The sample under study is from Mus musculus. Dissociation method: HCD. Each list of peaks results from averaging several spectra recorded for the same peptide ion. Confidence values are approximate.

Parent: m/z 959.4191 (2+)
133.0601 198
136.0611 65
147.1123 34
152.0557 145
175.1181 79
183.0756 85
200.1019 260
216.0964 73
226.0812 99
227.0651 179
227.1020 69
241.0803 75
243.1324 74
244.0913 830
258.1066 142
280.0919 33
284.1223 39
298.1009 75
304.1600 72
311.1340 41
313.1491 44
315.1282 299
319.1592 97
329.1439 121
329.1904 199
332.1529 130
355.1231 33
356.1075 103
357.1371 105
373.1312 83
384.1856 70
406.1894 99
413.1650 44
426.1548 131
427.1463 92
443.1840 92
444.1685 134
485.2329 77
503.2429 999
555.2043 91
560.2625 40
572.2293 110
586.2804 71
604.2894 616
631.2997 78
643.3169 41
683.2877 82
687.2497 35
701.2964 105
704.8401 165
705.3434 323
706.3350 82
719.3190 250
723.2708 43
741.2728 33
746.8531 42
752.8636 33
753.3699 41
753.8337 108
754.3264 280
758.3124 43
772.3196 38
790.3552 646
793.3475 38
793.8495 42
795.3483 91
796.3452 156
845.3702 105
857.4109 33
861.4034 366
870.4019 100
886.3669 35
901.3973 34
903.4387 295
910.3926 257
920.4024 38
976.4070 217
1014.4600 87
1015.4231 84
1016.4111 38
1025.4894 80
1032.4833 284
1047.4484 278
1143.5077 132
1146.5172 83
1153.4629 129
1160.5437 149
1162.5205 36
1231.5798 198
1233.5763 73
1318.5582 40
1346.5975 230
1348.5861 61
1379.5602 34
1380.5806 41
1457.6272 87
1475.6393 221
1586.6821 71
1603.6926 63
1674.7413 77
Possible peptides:
* DQAQEDAQEIADTPSGDK - very strong, 99%
PTMs: none
Molecular formula: C76H120N22O36
Monoisotopic mass: 1916.8236 Da
Share of listed intensity explained: 60%
Ions assigned: 147.1123 y_1 +K; 319.1592 y_3 +GD; 406.1894 y_4 +S; 503.2429 y_5 +P; 604.2894 y_6 +T; 719.3190 y_7 +D; 790.3552 y_8 +A; 903.4387 y_9 +I; 1032.4833 y_10 +E; 1160.5437 y_11 +Q; 1231.5798 y_12 +A; 1346.5975 y_13 +D; 1475.6393 y_14 +E; 1603.6926 y_15 +Q; 1674.7413 y_16 +A; 244.0913 b_2 +DQ; 315.1282 b_3 +A; 443.1840 b_4 +Q; 572.2293 b_5 +E; 687.2497 b_6 +D; 886.3669 b_8 +AQ; 485.2329 y_5-H2O; 586.2804 y_6-H2O; 701.2964 y_7-H2O; 1014.4600 y_10-H2O; 1143.5077 y_11-NH3; 1457.6272 y_14-H2O; 1586.6821 y_15-NH3; 793.3475 y_15-H2O²⁺; 793.8495 y_15-NH3²⁺; 226.0812 b_2-H2O; 227.0651 b_2-NH3; 298.1009 b_3-NH3; 426.1548 b_4-NH3; 555.2043 b_5-NH3; 741.2728 b_7-NH3; 216.0964 a_2; 200.1019 internal QA; 243.1324 internal EI; 258.1066 internal QE; 311.1340 internal AQE-H2O; 329.1439 internal AQE; 355.1231 internal QED-H2O; 357.1371 internal PSGD; 373.1312 internal QED; 444.1685 internal AQED